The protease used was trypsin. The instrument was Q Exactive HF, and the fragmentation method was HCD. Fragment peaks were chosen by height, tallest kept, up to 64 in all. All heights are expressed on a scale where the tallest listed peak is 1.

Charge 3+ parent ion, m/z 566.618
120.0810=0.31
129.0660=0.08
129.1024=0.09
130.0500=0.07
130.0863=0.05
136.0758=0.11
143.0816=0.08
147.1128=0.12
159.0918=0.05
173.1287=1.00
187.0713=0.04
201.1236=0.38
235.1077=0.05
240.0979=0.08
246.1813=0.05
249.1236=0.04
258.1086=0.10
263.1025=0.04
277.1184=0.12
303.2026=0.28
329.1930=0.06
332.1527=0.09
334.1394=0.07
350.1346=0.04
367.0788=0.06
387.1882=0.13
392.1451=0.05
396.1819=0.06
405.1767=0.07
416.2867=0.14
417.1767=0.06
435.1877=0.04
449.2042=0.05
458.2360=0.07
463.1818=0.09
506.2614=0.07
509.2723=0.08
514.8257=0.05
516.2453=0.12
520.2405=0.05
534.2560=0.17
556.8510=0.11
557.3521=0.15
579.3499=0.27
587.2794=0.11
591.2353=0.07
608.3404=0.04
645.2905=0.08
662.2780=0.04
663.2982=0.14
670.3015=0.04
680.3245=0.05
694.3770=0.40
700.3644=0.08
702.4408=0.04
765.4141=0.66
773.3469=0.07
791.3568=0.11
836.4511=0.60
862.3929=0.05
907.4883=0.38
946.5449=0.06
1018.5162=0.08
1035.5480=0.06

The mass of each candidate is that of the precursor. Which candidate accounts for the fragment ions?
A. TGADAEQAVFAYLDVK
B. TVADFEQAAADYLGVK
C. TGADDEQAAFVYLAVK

Choice B (TVADFEQAAADYLGVK). Looking at matched b and y ions, we get 2 for A, 16 for B and 2 for C.

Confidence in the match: near certain
Fragment annotation: Imm-F (120.0810); y1-H2O (129.1024); y1-NH3 (130.0863); Imm-Y (136.0758); int(AA) (143.0816); y1 (147.1128); a2 (173.1287); int(AD) (187.0713); b2 (201.1236); int(DF-CO) (235.1077); int(EQ-H2O) (240.0979); y2 (246.1813); int(FE-CO) (249.1236); int(EQ) (258.1086); int(DF) (263.1025); int(FE) (277.1184); y3 (303.2026); int(ADF) (334.1394); int(ADY) (350.1346); b4 (387.1882); int(DFE) (392.1451); int(FEQ) (405.1767); y4 (416.2867); int(DYLG) (449.2042); int(ADFE) (463.1818); a5 (506.2614); y10-H2O 2+ (509.2723); b5-H2O (516.2453); b5 (534.2560); y5 (579.3499); b6-H2O (645.2905); b6 (663.2982); y6 (694.3770); y7 (765.4141); b7-H2O (773.3469); b7 (791.3568); y8 (836.4511); b8 (862.3929); y9 (907.4883); y10-NH3 (1018.5162); y10 (1035.5480)